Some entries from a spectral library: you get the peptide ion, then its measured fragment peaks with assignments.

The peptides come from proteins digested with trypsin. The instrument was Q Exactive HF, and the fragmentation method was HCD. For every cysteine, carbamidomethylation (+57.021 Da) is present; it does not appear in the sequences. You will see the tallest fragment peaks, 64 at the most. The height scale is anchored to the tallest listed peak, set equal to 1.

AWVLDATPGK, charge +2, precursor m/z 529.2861
110.071[0.03]
120.080[0.06]
129.102[0.14] [y1-H2O]
130.065[0.09]
130.086[0.07] [y1-NH3]
132.080[0.22]
136.075[0.12]
143.117[0.06]
147.112[0.11] [y1]
155.081[0.02] [int. PG]
157.132[0.03]
159.091[0.11] [immonium W]
170.059[0.03]
171.112[0.07]
173.091[0.03] [int. AT]
175.118[0.05]
185.164[0.07] [int. VL-CO]
186.086[0.04]
187.086[0.56]
199.180[0.02]
200.138[0.12]
201.122[0.04] [int. LD-CO]
204.133[0.09] [y2]
213.101[0.04]
213.159[0.03] [int. VL]
224.245[0.03]
228.133[0.03] [y5-H2O++]
229.117[0.03] [int. LD]
230.128[0.43] [a2]
240.133[0.05]
241.132[0.02]
258.122[0.89] [b2]
258.157[0.05] [int. WV-CO]
270.107[0.02] [int. DAT-H2O]
283.175[0.05] [y3-H2O]
284.195[0.05]
286.154[0.02] [int. WV]
288.118[0.02] [int. DAT]
300.154[0.04] [int. LDA]
301.185[1.00] [y3]
328.185[0.03] [int. VLD]
331.196[0.03]
341.215[0.02]
357.191[0.08] [b3]
369.175[0.03]
383.192[0.03]
399.221[0.03] [int. VLDA]
400.228[0.10]
401.200[0.03] [int. LDAT]
402.233[0.11] [y4]
455.259[0.04] [y5-H2O]
473.270[0.08] [y5]
482.258[0.03]
497.281[0.08]
500.269[0.03]
588.296[0.19] [y6]
683.369[0.04] [y7-H2O]
701.380[0.34] [y7]
723.339[0.03]
782.439[0.06] [y8-H2O]
800.447[0.32] [y8]
816.380[0.03]
829.458[0.04]
854.379[0.03]
Assignment confidence: 0.99

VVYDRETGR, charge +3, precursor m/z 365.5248
102.055[0.03] [immonium E]
112.087[0.03] [immonium R-NH3]
115.087[0.04]
116.071[0.02]
129.103[0.08]
130.086[0.03]
136.076[0.29] [immonium Y]
147.113[0.05]
155.081[0.02]
158.093[0.05] [y1-NH3]
171.149[0.39] [a2]
173.092[0.06]
173.129[0.17]
175.119[0.10] [y1]
187.144[0.04]
199.144[0.05] [b2]
199.181[0.04]
201.124[0.03]
215.114[0.02] [y2-NH3]
232.141[0.03] [y2]
235.144[0.05]
244.166[0.02]
251.102[0.02]
265.170[0.02]
270.144[0.02]
294.181[0.03]
301.156[0.02] [y5-NH3++]
304.164[0.04]
309.670[0.28] [y5++]
322.176[0.03]
330.924[0.04]
333.188[0.07] [y3]
346.956[0.04]
348.935[0.52]
350.915[0.07]
358.670[0.02] [y6-NH3++]
359.241[0.02]
367.183[0.07] [y6++]
368.925[0.09]
373.208[0.08]
409.201[0.02]
417.246[0.02]
426.702[0.03]
439.709[0.02] [y7-H2O++]
440.202[0.08] [y7-NH3++]
444.217[0.02] [y4-H2O]
448.715[1.00] [y7++]
462.231[0.07] [y4]
488.282[0.02]
489.737[0.02] [y8-NH3++]
498.249[0.59] [y8++]
504.253[0.05]
516.289[0.03]
529.336[0.04]
531.278[0.08]
589.330[0.03]
601.306[0.05] [y5-NH3]
633.275[0.02]
673.325[0.03]
716.333[0.14] [y6-NH3]
722.313[0.02]
740.323[0.04]
839.391[0.02]
879.396[0.04] [y7-NH3]
Assignment confidence: 0.99

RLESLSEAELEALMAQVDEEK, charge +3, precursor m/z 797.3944
102.055[0.16] [immonium E]
120.080[0.05]
129.102[0.08] [y1-H2O]
130.086[0.06] [y1-NH3]
136.075[0.04]
147.112[0.08] [y1]
157.133[0.05]
159.091[0.04]
173.091[0.03] [int. EA-CO]
183.076[0.04] [int. EA-H2O]
197.128[0.04]
200.102[0.06] [int. AQ]
201.086[0.14] [int. EA]
201.122[0.04] [int. SL]
215.138[0.07] [int. LE-CO]
217.081[0.04] [int. ES]
217.136[0.05]
225.122[0.03] [int. LE-H2O]
243.109[0.05]
243.133[0.25] [int. LE]
245.076[0.03] [int. DE]
258.143[0.05] [y2-H2O]
276.154[0.09] [y2]
314.169[0.11] [int. AEL]
331.141[0.06] [int. MAQ]
374.117[0.04] [int. DEE]
387.185[0.10] [y3-H2O]
399.207[0.04] [b7-H2O++]
399.233[0.04] [b3]
405.195[0.10] [y3]
408.214[0.03] [b7++]
443.211[0.03] [int. EAEL]
443.733[0.13] [b8++]
499.247[0.05] [b9-H2O++]
508.253[0.26] [b9++]
520.222[0.21] [y4]
564.795[0.20] [b10++]
599.347[0.11] [b5]
619.290[0.20] [y5]
629.317[0.24] [b11++]
655.830[0.03] [b12-H2O++]
664.834[0.11] [b12++]
668.368[0.04] [b6-H2O]
686.381[0.08] [b6]
729.337[0.05] [y6-H2O]
730.320[0.10] [y6-NH3]
747.348[0.19] [y6]
815.421[0.27] [b7]
818.385[0.55] [y7]
829.448[0.03]
886.459[0.26] [b8]
949.424[0.54] [y8]
987.508[0.07] [a9]
1015.500[1.00] [b9]
1018.526[0.04]
1062.509[0.25] [y9]
1074.570[0.04]
1128.584[0.19] [b10]
1133.545[0.19] [y10]
1257.625[0.14] [b11]
1262.586[0.09] [y11]
1300.665[0.04] [a12]
1328.664[0.23] [b12]
1441.750[0.04] [b13]
Assignment confidence: 0.99

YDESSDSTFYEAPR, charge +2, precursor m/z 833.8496
102.055[0.05] [immonium E]
136.076[1.00] [immonium Y]
160.988[0.04]
171.076[0.06] [int. ST-H2O]
175.119[0.14] [y1]
181.060[0.04]
189.088[0.05] [int. ST]
199.072[0.06] [int. ES-H2O]
207.113[0.09]
217.082[0.14] [int. ES]
233.092[0.30]
245.077[0.20] [int. DE]
251.102[0.38] [a2]
255.146[0.14] [y2-NH3]
272.088[0.05]
272.172[0.44] [y2]
279.098[0.80] [b2]
314.099[0.09] [int. DES-H2O]
319.859[0.04]
332.109[0.12] [int. DES]
343.209[0.49] [y3]
383.120[0.04]
390.127[0.05] [b3-H2O]
401.130[0.05]
408.140[0.24] [b3]
419.142[0.04] [int. DESS]
472.251[0.29] [y4]
477.160[0.05] [b4-H2O]
478.551[0.04]
495.173[0.07] [b4]
603.313[0.29]
635.315[0.42] [y5]
782.385[0.46] [y6]
830.167[0.04]
883.429[0.28] [y7]
934.451[0.05]
970.463[0.62] [y8]
1018.045[0.04]
1085.493[0.53] [y9]
1154.505[0.07] [y10-H2O]
1172.522[0.61] [y10]
1259.555[0.60] [y11]
1370.583[0.07] [y12-H2O]
1388.590[0.18] [y12]
1413.375[0.05]
1503.626[0.08] [y13]
1504.620[0.10] [y13 M+1]
Assignment confidence: 0.99